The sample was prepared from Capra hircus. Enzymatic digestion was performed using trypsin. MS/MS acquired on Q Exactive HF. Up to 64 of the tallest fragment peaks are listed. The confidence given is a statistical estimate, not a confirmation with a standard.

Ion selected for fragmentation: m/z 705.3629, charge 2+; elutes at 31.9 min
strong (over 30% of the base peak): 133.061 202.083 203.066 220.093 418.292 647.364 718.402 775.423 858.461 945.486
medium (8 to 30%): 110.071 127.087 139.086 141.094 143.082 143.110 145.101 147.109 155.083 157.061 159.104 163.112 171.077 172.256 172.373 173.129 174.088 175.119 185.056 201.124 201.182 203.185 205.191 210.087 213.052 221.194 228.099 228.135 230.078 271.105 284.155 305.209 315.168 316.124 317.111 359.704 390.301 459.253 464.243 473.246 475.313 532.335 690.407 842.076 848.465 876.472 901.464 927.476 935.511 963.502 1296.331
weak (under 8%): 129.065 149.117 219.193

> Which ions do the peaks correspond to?
129.065	internal AG
133.061	y(1)
173.129	internal SL-CO
201.124	internal SL
202.083	y(2)-H2O
203.066	y(2)-NH3
220.093	y(2)
228.135	internal LN
230.078	internal GGD
316.124	y(3)-H2O
317.111	y(3)-NH3
390.301	a(1)
418.292	b(1)
475.313	b(2)
532.335	b(3)
647.364	b(4)
690.407	a(5)
718.402	b(5)
775.423	b(6)
858.461	b(7)-H2O
876.472	b(7)
935.511	a(8)
945.486	b(8)-H2O
963.502	b(8)

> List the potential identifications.
[iTRAQ8plex]-IGGDAGTSLNSN (99%)

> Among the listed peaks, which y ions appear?
y1 and y2.

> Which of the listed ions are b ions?
b1, b2, b3, b4, b5, b6, b7 and b8.

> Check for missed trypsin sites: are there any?
Zero.

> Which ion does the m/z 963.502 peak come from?
The m/z 963.502 peak is b(8), meaning the first 8 residues (IGGDAGTS), charge 1+.